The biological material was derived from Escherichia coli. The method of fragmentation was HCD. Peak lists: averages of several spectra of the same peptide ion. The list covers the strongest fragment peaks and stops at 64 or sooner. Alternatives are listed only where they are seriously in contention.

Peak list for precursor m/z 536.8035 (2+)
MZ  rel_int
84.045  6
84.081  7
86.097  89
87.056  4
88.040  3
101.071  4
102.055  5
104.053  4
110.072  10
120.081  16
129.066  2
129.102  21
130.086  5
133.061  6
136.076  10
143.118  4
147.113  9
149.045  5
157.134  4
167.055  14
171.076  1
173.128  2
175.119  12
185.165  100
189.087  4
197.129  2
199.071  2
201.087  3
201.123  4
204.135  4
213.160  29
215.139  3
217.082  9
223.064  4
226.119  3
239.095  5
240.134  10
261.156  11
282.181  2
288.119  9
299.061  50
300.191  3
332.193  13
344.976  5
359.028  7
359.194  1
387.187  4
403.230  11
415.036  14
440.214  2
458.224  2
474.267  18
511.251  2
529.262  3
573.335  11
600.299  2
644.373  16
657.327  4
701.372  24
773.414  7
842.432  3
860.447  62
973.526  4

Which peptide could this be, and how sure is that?
VISEAVAAAGGK
Reliability: 99%

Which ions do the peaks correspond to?
84.045 (immonium E-H2O), 84.081 (immonium K-NH3), 86.097 (immonium L/I), 101.071 (int AG-CO), 102.055 (immonium E), 129.066 (int AG), 129.102 (y1-H2O), 130.086 (y1-NH3), 147.113 (y1), 173.128 (int IS-CO), 185.165 (a2), 189.087 (int SE-CO), 199.071 (int SE-H2O), 201.087 (int EA), 201.123 (int IS), 204.135 (y2), 213.160 (b2), 217.082 (int SE), 261.156 (y3), 282.181 (b3-H2O), 288.119 (int SEA), 300.191 (b3), 332.193 (y4), 387.187 (int SEAV), 403.230 (y5), 474.267 (y6), 573.335 (y7), 644.373 (y8), 773.414 (y9), 842.432 (y10-H2O), 860.447 (y10), 973.526 (y11)